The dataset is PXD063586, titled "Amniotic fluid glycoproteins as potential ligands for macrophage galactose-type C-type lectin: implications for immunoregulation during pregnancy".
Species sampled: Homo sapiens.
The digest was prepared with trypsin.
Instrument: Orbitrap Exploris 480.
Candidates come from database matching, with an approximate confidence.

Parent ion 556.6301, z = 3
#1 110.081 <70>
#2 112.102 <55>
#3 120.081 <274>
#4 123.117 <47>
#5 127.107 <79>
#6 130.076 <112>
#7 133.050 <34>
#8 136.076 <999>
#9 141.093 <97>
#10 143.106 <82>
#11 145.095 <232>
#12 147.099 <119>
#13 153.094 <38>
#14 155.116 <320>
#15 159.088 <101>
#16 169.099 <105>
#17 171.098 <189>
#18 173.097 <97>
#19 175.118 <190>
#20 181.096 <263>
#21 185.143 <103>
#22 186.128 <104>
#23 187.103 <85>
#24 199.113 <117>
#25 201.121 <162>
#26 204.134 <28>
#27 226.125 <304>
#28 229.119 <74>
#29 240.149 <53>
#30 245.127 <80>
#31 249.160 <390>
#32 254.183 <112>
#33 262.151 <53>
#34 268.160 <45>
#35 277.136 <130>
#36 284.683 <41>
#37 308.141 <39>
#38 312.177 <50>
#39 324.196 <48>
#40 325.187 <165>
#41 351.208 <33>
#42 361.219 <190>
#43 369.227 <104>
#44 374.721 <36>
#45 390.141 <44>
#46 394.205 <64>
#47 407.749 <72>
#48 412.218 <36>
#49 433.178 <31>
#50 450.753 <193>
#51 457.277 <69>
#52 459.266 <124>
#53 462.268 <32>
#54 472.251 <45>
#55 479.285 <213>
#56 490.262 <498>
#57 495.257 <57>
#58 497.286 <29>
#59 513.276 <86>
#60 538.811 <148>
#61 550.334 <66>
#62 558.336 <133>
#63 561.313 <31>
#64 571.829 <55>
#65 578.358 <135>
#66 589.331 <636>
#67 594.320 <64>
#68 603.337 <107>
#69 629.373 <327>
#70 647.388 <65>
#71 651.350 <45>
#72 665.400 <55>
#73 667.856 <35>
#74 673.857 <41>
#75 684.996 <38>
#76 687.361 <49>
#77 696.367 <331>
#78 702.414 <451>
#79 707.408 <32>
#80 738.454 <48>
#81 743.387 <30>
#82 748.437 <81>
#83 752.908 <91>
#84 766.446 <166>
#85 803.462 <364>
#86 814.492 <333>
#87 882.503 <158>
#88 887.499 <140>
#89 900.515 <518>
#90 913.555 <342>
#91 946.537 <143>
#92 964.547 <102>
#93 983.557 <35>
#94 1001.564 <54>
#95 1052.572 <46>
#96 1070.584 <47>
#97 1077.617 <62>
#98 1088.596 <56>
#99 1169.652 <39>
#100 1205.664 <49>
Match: YLGEEYVK(+57.02)AVGNLR
Chance of being right: 90%
Modified residues: carbamidomethylation on K8 | Elemental formula: C75H118N20O23 | Error: +0.4 ppm | Organism: Homo sapiens | Residues whose order the peaks leave open: G11-L13
Fragment annotation: 136.076 immonium Y, 175.118 y1+, 249.160 a2+, 407.749 y7++, 457.277 y8++, 459.266 y4+, 538.811 y9++, 558.336 y5+, 603.337 y10++, 629.373 y6+, 667.856 y11++, 687.361 y12-H2O++, 696.367 y12++, 752.908 y13++, 814.492 y7+, 913.555 y8+, 1205.664 y10+